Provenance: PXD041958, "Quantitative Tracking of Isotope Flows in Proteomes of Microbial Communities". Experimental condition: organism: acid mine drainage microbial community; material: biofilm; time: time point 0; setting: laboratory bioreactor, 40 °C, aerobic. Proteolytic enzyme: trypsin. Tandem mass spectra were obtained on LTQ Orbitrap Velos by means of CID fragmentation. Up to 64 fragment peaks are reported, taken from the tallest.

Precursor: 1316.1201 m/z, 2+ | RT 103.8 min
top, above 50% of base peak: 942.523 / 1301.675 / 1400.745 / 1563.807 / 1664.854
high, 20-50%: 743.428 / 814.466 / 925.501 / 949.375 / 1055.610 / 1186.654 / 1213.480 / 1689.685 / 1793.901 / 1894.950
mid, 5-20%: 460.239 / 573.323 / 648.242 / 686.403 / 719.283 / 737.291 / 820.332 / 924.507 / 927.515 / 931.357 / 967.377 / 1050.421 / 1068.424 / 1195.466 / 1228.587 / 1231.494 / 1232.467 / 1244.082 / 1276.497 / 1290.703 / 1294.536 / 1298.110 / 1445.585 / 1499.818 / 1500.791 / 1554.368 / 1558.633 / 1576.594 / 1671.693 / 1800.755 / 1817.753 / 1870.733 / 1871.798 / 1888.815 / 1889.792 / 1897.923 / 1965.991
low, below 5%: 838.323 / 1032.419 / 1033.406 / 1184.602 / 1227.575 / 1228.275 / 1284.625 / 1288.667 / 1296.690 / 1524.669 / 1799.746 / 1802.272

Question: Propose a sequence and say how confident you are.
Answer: GSMGFDAATETYVDMIQAGIIDPTK
Match confidence: almost certain
Competing matches: n/a

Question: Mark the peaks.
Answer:
- y4, 460.24
- y5, 573.32
- b7-H2O, 648.24
- y6, 686.40
- b8-H2O, 719.28
- b8, 737.29
- y7, 743.43
- y8, 814.47
- b9-H2O, 820.33
- y9-H2O, 924.51
- y9-NH3, 925.50
- y9, 942.52
- b10-H2O, 949.38
- b10, 967.38
- b11-H2O, 1050.42
- y10, 1055.61
- b11, 1068.42
- y11, 1186.65
- b12-H2O, 1213.48
- b12, 1231.49
- y23 2+, 1244.08
- y12, 1301.68
- y13, 1400.75
- b14, 1445.59
- b15-H2O, 1558.63
- y14, 1563.81
- y15, 1664.85
- b16-H2O, 1671.69
- y16, 1793.90
- b17-H2O, 1799.75
- b17-NH3, 1800.76
- b17, 1817.75
- b18-NH3, 1871.80
- b18, 1888.82
- y17, 1894.95
- y18, 1965.99

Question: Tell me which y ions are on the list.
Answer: y4, y5, y6, y7, y8, y9, y10, y11, y12, y13, y14, y15, y16, y17, y18 and y23.